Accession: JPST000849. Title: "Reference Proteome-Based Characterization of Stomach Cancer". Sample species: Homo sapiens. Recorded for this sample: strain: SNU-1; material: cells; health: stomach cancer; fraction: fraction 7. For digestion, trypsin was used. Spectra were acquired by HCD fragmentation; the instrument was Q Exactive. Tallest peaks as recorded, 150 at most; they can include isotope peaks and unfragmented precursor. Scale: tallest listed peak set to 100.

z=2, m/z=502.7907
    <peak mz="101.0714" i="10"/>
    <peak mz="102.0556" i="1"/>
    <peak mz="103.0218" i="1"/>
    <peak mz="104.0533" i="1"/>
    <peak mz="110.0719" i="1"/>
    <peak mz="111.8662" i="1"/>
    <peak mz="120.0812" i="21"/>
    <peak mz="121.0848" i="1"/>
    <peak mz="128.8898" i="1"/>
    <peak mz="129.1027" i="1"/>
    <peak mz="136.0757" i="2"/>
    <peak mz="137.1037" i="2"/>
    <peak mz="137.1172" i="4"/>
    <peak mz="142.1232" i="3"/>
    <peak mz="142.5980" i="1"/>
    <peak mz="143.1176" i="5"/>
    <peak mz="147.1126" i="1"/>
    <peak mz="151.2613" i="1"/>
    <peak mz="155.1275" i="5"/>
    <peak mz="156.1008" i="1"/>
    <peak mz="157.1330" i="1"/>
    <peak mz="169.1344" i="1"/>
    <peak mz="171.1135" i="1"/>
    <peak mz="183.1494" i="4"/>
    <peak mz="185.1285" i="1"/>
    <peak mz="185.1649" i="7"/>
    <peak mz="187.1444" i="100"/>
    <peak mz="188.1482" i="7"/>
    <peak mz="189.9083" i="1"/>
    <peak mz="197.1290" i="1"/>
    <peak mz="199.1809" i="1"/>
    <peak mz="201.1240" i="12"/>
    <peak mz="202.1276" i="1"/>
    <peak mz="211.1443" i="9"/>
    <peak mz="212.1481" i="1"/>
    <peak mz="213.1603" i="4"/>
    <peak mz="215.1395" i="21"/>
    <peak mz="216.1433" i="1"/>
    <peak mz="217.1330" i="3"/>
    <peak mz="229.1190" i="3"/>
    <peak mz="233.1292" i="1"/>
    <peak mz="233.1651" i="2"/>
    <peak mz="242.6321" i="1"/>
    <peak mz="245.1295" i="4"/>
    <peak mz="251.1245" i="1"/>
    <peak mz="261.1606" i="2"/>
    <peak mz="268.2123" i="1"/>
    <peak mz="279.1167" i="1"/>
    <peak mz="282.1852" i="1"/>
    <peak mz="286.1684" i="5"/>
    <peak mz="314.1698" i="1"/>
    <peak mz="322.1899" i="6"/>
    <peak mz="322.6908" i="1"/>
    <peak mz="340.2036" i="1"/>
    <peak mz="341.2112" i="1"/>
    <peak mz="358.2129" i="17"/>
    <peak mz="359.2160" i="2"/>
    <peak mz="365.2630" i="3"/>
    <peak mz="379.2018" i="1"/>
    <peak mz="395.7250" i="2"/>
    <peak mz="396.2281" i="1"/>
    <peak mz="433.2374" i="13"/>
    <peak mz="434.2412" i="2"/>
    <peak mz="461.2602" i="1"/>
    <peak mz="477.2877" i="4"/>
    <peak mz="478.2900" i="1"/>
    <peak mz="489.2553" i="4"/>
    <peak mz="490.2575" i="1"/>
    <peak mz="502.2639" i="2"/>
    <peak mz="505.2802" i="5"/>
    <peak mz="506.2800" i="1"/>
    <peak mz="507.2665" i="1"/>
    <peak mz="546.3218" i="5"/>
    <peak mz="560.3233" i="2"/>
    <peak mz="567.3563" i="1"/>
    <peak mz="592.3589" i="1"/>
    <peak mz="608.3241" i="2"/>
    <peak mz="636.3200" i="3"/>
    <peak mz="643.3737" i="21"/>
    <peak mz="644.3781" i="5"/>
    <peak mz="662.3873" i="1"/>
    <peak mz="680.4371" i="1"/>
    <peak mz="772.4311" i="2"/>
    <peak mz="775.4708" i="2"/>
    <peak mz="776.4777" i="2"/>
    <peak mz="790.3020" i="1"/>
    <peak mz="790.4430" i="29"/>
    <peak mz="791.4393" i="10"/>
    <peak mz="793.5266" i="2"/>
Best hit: TIFPLFMK(+8.01) - 99%
Modified residues: a heavy SILAC label on K8
Molecular formula: C44[13C]6H77N7[15N]2O10S
Monoisotopic mass: 1003.5656 Da
Matched intensity: 75%
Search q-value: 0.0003
Order not fixed by the main ion series: T1-I2
Annotation: 104.0533 imm M, 120.0812 imm F, 121.0848 imm F M+1, 137.1172 y1-H2O, 155.1275 y1, 183.1494 int. PL-CO, 187.1444 a2, 188.1482 a2 M+1, 197.1290 b2-H2O, 211.1443 int. PL, 212.1481 int. PL M+1, 215.1395 b2, 216.1433 b2 M+1, 217.1330 int. FP-CO, 233.1651 int. IF-CO, 245.1295 int. FP, 261.1606 int. IF, 279.1167 int. FM, 286.1684 y2, 322.1899 y5++, 322.6908 y5++ M+1, 358.2129 int. IFP, 359.2160 int. IFP M+1, 395.7250 y6++, 396.2281 y6++ M+1, 433.2374 y3, 434.2412 y3 M+1, 489.2553 int. PLFM, 490.2575 int. PLFM M+1, 505.2802 int. FPLF, 506.2800 int. FPLF M+1, 546.3218 y4, 643.3737 y5, 644.3781 y5 M+1, 790.4430 y6, 791.4393 y6 M+1